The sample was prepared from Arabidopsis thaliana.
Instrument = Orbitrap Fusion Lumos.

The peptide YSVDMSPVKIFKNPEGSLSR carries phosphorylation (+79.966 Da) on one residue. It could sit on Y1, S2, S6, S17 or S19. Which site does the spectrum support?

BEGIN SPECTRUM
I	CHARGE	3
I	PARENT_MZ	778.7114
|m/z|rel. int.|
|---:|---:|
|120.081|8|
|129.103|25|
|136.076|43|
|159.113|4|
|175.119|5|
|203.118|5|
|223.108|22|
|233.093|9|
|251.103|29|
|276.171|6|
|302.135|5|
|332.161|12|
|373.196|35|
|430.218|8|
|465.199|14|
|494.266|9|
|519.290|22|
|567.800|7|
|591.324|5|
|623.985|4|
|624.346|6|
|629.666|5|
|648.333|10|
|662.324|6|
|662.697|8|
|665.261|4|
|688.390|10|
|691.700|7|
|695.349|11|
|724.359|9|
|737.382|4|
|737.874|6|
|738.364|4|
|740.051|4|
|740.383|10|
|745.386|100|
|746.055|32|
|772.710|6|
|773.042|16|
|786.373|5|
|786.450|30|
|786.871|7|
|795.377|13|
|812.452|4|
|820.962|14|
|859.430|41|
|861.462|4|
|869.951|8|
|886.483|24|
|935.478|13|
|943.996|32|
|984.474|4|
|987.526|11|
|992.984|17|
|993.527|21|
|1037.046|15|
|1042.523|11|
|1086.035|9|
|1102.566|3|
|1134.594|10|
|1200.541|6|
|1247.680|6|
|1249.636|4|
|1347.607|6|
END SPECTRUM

The site turns out to be S6: YSVDMS(+79.97)PVKIFKNPEGSLSR. Judged by b2 at 251.103, b4 at 465.199 and y17²⁺ at 992.984, the fit is to S6 and not to S2. S6 accounts for b2 at 251.103, b4 at 465.199 and y17²⁺ at 992.984, which Y1 cannot do. The evidence from y7²⁺ at 373.196, y7 at 745.386 and y14²⁺ at 786.450 fits S6 and not S17.

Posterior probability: 99%
Ion assignments:
745.386  y7
136.076  Y immonium
859.430  y8
373.196  y7²⁺
746.055  p-H3PO4³⁺
943.996  y17-H3PO4²⁺
786.450  y14²⁺
251.103  b2
886.483  y16-H3PO4²⁺
223.108  a2
519.290  y5
993.527  y18-H3PO4²⁺
992.984  y17²⁺
773.042  p-NH3³⁺
1037.046  y19-H3PO4²⁺
820.962  y15-H3PO4²⁺
465.199  b4
935.478  y16²⁺
795.377  b13²⁺
332.161  b3-H2O
695.349  y18³⁺
1042.523  y18²⁺
987.526  y9
648.333  y6
688.390  y12²⁺
1134.594  y10
494.266  y9²⁺
724.359  y19³⁺
1086.035  y19²⁺
233.093  b2-H2O
430.218  y8²⁺
120.081  F immonium
869.951  y15²⁺
786.871  b13-NH3²⁺
567.800  y10²⁺
624.346  y11²⁺
1347.607  b11
1247.680  y11
1200.541  b10
662.324  y17³⁺
276.171  FK internal
772.710  p-H2O³⁺
786.373  b13-H2O²⁺
302.135  SVD internal
175.119  y1
1249.636  b11-H3PO4
665.261  b6-H3PO4
984.474  y17-NH3²⁺
1102.566  b10-H3PO4